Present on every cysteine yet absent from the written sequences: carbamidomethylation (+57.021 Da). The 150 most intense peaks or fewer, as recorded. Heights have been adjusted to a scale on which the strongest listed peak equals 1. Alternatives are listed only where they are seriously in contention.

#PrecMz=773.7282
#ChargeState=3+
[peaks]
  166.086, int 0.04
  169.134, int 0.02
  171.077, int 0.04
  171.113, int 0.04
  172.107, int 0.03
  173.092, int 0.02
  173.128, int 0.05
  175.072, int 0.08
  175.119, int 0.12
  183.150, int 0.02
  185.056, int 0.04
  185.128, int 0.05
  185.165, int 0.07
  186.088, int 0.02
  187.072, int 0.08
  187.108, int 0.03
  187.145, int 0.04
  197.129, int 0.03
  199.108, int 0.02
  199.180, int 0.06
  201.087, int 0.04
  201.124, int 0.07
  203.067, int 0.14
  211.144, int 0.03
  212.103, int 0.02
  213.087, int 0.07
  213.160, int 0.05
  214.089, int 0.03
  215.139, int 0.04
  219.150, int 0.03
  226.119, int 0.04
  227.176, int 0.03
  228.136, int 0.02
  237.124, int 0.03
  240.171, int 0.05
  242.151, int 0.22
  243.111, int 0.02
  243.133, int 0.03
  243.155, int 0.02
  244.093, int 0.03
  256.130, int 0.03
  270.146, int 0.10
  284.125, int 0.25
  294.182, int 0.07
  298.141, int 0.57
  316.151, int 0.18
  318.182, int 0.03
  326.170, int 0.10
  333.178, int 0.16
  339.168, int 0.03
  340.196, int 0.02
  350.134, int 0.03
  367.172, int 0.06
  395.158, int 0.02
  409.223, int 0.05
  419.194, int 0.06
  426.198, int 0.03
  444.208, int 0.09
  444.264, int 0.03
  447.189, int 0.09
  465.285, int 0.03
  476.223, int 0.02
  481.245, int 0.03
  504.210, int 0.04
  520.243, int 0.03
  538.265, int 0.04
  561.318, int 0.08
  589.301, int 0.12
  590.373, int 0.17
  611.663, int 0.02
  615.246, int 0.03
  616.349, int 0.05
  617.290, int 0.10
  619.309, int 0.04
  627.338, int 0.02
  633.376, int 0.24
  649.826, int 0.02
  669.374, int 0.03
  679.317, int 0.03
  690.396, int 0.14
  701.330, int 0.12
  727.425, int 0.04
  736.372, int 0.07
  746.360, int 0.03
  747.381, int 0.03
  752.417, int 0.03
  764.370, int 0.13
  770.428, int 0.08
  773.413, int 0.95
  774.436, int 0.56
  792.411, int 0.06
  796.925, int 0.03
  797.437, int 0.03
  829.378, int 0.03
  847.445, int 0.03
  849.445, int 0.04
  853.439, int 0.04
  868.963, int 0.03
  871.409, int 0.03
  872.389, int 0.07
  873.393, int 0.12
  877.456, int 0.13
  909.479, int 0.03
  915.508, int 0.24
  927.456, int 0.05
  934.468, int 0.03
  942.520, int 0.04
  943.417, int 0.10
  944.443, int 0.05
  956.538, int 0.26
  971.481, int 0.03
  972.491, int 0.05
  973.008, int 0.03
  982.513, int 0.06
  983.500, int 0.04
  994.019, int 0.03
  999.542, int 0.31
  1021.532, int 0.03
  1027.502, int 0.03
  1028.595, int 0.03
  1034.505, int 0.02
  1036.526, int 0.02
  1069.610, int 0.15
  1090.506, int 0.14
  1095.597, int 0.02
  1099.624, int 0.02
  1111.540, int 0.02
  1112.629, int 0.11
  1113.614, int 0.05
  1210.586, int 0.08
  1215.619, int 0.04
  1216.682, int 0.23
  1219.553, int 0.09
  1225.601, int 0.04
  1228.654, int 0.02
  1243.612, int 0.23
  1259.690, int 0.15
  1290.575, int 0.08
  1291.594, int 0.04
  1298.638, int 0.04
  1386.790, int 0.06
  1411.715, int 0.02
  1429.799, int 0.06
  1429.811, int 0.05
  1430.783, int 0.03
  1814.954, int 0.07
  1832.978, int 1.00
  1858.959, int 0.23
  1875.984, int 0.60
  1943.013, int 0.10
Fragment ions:
1875.984: y17
298.141: b3-H2O
999.542: y9
284.125: internal PGE
633.376: y5
1858.959: y17-NH3
316.151: b3
1259.690: y11
203.067: b2
1112.629: y10
447.189: internal PGEY
444.208: b4
175.072: a2
770.428: y6
872.389: b8-H2O
294.182: y2
982.513: y9-NH3
367.172: internal GTAH
1429.799: y13
616.349: y5-NH3
942.520: y8
185.056: b2-H2O
504.210: internal PGEYG
481.245: internal YGLF
465.285: y3
318.182: internal GLF
350.134: internal GEY
994.019: y18-NH3^2
426.198: b4-H2O
796.925: y14^2
1095.597: y10-NH3
Call: DSLQPGEYGLFLGTAHPAK(carb)FK
Est. probability: 90%
Also possible: n/a
Chemical formula: C107H159N27O31 | Monoisotopic mass: 2318.1695 Da | Precursor error: -2.9 ppm | Matched intensity: 29% | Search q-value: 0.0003 | From protein: Threonine synthase (thrC, A0A7H8UA91) | Precursor neutral mass: 2318.163 Da

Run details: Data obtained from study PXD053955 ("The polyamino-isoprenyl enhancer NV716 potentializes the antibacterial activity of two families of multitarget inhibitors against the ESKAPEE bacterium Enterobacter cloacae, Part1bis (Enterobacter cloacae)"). Taxon: Enterobacter cloacae. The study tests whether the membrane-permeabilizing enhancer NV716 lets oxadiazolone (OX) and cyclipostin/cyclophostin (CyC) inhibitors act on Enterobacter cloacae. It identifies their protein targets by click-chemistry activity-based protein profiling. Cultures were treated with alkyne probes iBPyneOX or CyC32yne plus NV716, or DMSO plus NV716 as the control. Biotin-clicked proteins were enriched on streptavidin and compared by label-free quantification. Protein digestion was performed with trypsin. MS used: Q Exactive Plus. Charge deconvolution was applied to those fragments whose charge was readable.